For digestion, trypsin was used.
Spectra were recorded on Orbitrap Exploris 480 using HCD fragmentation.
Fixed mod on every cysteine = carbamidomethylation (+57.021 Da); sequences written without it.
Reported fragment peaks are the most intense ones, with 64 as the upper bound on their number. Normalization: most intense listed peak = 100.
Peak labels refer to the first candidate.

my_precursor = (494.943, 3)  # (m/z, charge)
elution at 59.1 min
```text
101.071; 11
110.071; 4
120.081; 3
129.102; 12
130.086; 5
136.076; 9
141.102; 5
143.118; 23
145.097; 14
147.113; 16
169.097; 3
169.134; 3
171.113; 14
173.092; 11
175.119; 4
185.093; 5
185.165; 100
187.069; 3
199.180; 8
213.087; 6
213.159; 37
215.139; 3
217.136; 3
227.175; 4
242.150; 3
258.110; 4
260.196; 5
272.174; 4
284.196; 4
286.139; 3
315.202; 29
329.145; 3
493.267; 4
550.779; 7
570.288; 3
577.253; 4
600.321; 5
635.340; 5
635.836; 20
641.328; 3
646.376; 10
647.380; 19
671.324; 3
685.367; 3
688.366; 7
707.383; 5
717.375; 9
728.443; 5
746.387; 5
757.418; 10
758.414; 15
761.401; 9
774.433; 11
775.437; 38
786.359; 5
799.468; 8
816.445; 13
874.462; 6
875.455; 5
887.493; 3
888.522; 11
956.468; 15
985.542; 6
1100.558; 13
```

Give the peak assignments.
147.113 is y1; 315.202 is y3; 728.443 is y7; 799.468 is y8; 985.542 is y10; 493.267 is y10²⁺; 1100.558 is y11; 550.779 is y11²⁺; 600.321 is y12²⁺; 635.836 is y13²⁺; 685.367 is y14²⁺; 213.159 is b2; 284.196 is b3; 129.102 is y1-H2O; 130.086 is y1-NH3; 185.165 is a2; 141.102 is internal PA-CO; 143.118 is internal VA-CO; 169.097 is internal PA; 171.113 is internal VA; 185.093 is internal DP-CO; 187.069 is internal GE; 213.087 is internal DP; 258.110 is internal GEA; 286.139 is internal AVD

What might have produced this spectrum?
LVAVDGEAGKIDPAK (almost certain, 99%)

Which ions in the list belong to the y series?
y1, y3, y7, y8, y10, y11, y12, y13 and y14.

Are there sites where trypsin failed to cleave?
missed=1; after K10.